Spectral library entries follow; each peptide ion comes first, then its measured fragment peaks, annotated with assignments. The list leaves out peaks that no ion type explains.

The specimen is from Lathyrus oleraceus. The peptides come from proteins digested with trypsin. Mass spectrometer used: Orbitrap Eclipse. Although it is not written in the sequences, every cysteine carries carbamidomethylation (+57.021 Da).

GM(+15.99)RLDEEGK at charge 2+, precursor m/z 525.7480
1. 84.044|29 [immonium E-H2O]
2. 84.081|124 [immonium K-NH3]
3. 86.096|20 [immonium L/I]
4. 102.055|21 [immonium E]
5. 129.102|174 [y1-H2O]
6. 130.086|66 [y1-NH3]
7. 147.113|85 [y1]
8. 186.124|52 [y2-H2O]
9. 187.108|15 [y2-NH3]
10. 204.134|227 [y2]
11. 315.167|38 [y3-H2O]
12. 333.178|51 [y3]
13. 444.211|31 [y4-H2O]
14. 462.222|52 [y4]
15. 493.750|1000 [parent-CH4SO 2+]
16. 517.239|27 [parent-NH3 2+]
17. 577.252|15 [y5]
18. 589.278|69 [b5]
19. 654.323|77 [b6-CH4SO]
20. 690.333|31 [y6]
21. 718.322|50 [b6]
22. 783.365|162 [b7-CH4SO]
23. 819.370|18 [a7]
24. 829.400|12 [y7-NH3]
25. 840.386|88 [b8-CH4SO]
26. 847.363|81 [b7]
27. 904.383|38 [b8]
Chance of being right: 99%

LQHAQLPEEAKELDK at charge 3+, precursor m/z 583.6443
1. 110.071|121 [immonium H]
2. 129.102|134 [y1-H2O]
3. 130.086|74 [y1-NH3]
4. 147.113|92 [y1]
5. 225.124|144 [b2-NH3]
6. 242.150|131 [b2]
7. 379.210|112 [b3]
8. 450.247|196 [b4]
9. 529.772|197 [y9 2+]
10. 530.274|205 [y9 2+ 13C]
11. 578.306|214 [b5]
12. 614.333|170 [b11-H2O 2+]
13. 632.356|1000 [y5]
14. 685.863|69 [y12 2+]
15. 691.387|237 [b6]
16. 703.401|108 [y6]
17. 754.393|231 [y13 2+]
18. 832.442|105 [y7]
19. 961.483|110 [y8]
20. 1058.535|346 [y9]
Chance of being right: 99%

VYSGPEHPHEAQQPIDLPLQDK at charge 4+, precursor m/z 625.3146
1. 129.102|87 [y1-H2O]
2. 136.075|663 [immonium Y]
3. 147.113|60 [y1]
4. 183.149|386 [internal PI-CO]
5. 211.144|100 [internal PI]
6. 235.144|724 [a2]
7. 262.140|57 [y2]
8. 263.140|201 [b2]
9. 300.672|136 [y5 2+]
10. 326.172|289 [internal PID]
11. 339.204|180 [internal QPI]
12. 372.188|99 [y3-H2O]
13. 373.174|145 [y3-NH3]
14. 390.199|157 [y3]
15. 454.231|213 [internal QPID]
16. 503.285|110 [y4]
17. 519.797|140 [y9 2+]
18. 563.257|61 [internal PHEAQ]
19. 600.338|1000 [y5]
20. 602.778|106 [b11 2+]
21. 603.276|110 [b11 2+ 13C]
22. 657.801|65 [b12-H2O 2+]
23. 666.806|320 [b12 2+]
24. 691.323|97 [internal PHEAQQ]
25. 713.422|278 [y6]
26. 721.829|69 [b13-H2O 2+]
27. 722.329|87 [b13-H2O 2+ 13C]
28. 730.835|530 [b13 2+]
29. 770.355|86 [b7]
30. 828.450|913 [y7]
31. 893.417|78 [b16 2+]
32. 893.919|99 [b16 2+ 13C]
33. 941.532|146 [y8]
34. 1038.587|401 [y9]
35. 1204.541|61 [b11]
36. 1332.604|67 [b12]
Chance of being right: 99%

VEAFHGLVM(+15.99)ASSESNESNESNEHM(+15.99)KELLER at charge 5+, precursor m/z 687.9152
1. 120.080|179 [immonium F]
2. 175.118|186 [y1]
3. 189.087|99 [internal SE-CO]
4. 199.071|156 [internal SE-H2O]
5. 201.123|406 [a2]
6. 202.082|127 [internal SN]
7. 217.082|157 [internal SE]
8. 219.079|114 [internal M(+15.99)A]
9. 229.118|323 [b2]
10. 244.093|107 [internal NE]
11. 331.125|101 [internal ESN]
12. 500.750|243 [b9 2+]
13. 530.331|185 [y4]
14. 536.275|205 [b10 2+]
15. 579.785|120 [b11 2+]
16. 641.300|133 [b6]
17. 657.828|119 [y10 2+]
18. 659.374|156 [y5]
19. 669.345|240 [y11-CH4SO 2+]
20. 678.824|98 [b13-H2O 2+]
21. 701.344|589 [y11 2+]
22. 726.392|139 [a7]
23. 733.866|140 [y12-CH4SO 2+]
24. 754.387|515 [b7]
25. 756.862|158 [y12-H2O 2+]
26. 765.865|395 [y12 2+]
27. 787.468|148 [y6]
28. 790.889|264 [y13-CH4SO 2+]
29. 814.379|117 [y13-NH3 2+]
30. 822.887|681 [y13 2+]
31. 834.404|468 [y14-CH4SO 2+]
32. 853.456|551 [b8]
33. 857.396|98 [y14-H2O 2+]
34. 857.893|208 [y14-NH3 2+]
35. 866.402|1000 [y14 2+]
36. 870.505|147 [y7-CH4SO]
37. 898.928|98 [y15-CH4SO 2+]
38. 921.917|177 [y15-H2O 2+]
39. 930.924|333 [y15 2+]
40. 934.501|105 [y7]
41. 955.946|101 [y16-CH4SO 2+]
42. 987.945|223 [y16 2+]
43. 999.463|143 [y17-CH4SO 2+]
44. 1000.486|263 [b9]
45. 1007.558|100 [y8-CH4SO]
46. 1022.952|150 [y17-NH3 2+]
47. 1031.462|304 [y17 2+]
48. 1071.536|254 [b10]
49. 1158.565|121 [b11]
Chance of being right: 99%